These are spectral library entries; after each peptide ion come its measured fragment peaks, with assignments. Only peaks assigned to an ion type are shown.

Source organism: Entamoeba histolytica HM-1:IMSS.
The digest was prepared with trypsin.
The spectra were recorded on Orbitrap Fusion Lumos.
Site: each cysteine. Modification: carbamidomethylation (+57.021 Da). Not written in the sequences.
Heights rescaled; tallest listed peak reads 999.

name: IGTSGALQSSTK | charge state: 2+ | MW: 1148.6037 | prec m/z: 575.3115
#Mass	rel_int	Ion
129.066	74	int GA
129.102	999	y1-H2O
130.086	133	y1-NH3
143.118	100	a2
147.113	212	y1
159.076	54	int GT
161.092	65	int TS-CO
171.076	78	int TS-H2O
171.113	267	b2
189.087	57	int TS
272.160	81	b3
422.225	145	y4
469.240	62	b6-H2O
481.252	119	y10-H2O 2+
509.761	290	y11-H2O 2+
533.257	60	y5-NH3
550.283	190	y5
566.304	78	precursor-H2O 2+
663.367	247	y6
734.401	152	y7
791.425	494	y8
878.457	430	y9
979.507	176	y10
1018.516	118	y11-H2O
1036.526	569	y11
$$$$
Match confidence: confident, 99%

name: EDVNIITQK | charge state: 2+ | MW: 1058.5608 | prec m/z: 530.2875
#Mass	rel_int	Ion
129.102	510	y1-H2O
130.086	296	y1-NH3
147.113	655	y1
200.139	224	int NI-CO
212.103	86	int TQ-H2O
214.118	257	int VN
217.082	175	a2
227.066	314	b2-H2O
228.134	182	int NI
230.113	240	int TQ
245.077	588	b2
257.161	122	y2-H2O
258.144	262	y2-NH3
275.171	292	y2
326.135	222	b3-H2O
327.202	80	int VNI
376.219	999	y3
440.178	298	b4-H2O
471.293	138	y4-H2O
489.303	818	y4
553.262	213	b5-H2O
602.387	400	y5
699.404	164	y6-NH3
716.429	696	y6
815.497	251	y7
930.527	105	y8
$$$$
Match confidence: confident, 99%